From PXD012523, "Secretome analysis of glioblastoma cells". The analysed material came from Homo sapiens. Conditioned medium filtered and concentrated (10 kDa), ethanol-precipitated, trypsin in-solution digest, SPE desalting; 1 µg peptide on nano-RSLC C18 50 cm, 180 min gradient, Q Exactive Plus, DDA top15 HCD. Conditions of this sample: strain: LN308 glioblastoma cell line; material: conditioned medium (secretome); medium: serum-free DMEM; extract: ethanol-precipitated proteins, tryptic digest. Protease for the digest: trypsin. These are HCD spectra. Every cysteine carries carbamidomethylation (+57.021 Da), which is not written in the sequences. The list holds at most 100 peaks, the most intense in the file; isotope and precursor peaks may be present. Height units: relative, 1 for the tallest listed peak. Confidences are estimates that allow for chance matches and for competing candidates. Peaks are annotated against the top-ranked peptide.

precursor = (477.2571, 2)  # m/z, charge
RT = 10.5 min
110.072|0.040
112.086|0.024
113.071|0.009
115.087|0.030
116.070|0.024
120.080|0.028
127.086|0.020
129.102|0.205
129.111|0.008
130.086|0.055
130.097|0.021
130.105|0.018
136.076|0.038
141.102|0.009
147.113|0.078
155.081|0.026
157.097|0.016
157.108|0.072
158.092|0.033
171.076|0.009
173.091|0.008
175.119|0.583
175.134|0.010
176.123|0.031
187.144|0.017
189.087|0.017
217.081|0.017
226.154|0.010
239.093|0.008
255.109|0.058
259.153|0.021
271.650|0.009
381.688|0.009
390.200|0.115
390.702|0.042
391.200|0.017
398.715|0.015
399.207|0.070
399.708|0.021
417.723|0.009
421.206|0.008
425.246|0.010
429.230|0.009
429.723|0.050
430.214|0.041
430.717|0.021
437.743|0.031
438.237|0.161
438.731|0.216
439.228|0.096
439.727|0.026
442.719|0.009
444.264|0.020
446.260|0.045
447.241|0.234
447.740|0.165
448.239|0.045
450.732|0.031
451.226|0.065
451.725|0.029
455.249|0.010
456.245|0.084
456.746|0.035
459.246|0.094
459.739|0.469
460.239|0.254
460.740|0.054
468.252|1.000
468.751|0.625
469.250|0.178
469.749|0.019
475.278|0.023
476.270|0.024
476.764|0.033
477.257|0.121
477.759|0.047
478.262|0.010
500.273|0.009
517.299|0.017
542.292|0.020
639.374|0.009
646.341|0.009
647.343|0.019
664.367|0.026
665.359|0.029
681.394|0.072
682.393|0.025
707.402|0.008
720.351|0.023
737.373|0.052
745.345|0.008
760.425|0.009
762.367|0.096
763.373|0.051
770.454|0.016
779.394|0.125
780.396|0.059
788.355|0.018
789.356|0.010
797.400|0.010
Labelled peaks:
y1 +R: 175.119
y6: 797.400
y6^2: 399.207
b4: 517.299
b4^2: 259.153
b5 +F: 664.367
b6 +D: 779.394
b6^2: 390.200
y1-H2O: 157.108
y1-NH3: 158.092
b4-NH3: 500.273
b5-NH3: 647.343
b6-NH3: 762.367
b6-NH3^2: 381.688
a1: 129.111
prec-H2O^2: 468.252
prec^2: 477.257
imm. R-NH3: 112.086
imm. F: 120.080
y1 13C: 176.123
b6^2 13C: 390.702
b6^2 13C2: 391.200
y6^2 13C: 399.708
prec-H2O^2 13C: 468.751
prec-H2O^2 13C2: 469.250
prec-H2O^2 13C3: 469.749
prec^2 13C: 477.759
prec^2 13C2: 478.262
b6-NH3 13C: 763.373
b6 13C: 780.396
Peptide matches:
1. RFGRFDR [very likely]
Precursor error: +0.5 ppm; Share of listed intensity explained: 50%; Bond coverage: 4 of 6; Protein: Transitional endoplasmic reticulum ATPase (VCP, P55072); Protein's organism: Homo sapiens; Precursor neutral mass: 952.500 Da; Stretches of unproven order: F2-R4